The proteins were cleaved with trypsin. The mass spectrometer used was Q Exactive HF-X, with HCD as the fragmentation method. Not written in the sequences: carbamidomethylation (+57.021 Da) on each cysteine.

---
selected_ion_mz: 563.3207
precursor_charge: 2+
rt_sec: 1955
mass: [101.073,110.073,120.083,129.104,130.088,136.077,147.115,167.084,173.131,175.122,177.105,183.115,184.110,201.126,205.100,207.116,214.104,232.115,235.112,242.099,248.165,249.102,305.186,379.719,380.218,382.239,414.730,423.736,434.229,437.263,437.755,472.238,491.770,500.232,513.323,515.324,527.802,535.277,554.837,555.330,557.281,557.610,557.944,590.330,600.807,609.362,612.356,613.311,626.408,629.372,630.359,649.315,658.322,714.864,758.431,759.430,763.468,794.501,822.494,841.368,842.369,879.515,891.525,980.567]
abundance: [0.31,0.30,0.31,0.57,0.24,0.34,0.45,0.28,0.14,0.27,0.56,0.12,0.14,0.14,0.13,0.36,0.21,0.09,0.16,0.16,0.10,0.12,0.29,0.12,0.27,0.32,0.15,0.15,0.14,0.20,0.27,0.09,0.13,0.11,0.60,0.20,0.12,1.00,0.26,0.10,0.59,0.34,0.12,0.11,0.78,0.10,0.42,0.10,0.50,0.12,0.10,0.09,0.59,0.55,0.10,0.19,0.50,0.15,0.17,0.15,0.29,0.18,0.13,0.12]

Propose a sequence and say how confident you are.
AYQHLGRPLA (0.99)

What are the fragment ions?
ion	m/z
y(5)	513.323
y(6)	626.408
y(7)	763.468
y(7)++	382.239
y(8)	891.525
y(9)++	527.802
b(2)	235.112
b(4)	500.232
y(8)-NH3++	437.755
a(2)	207.116
a(4)	472.238
immonium Q	101.073
immonium H	110.073
immonium Y	136.077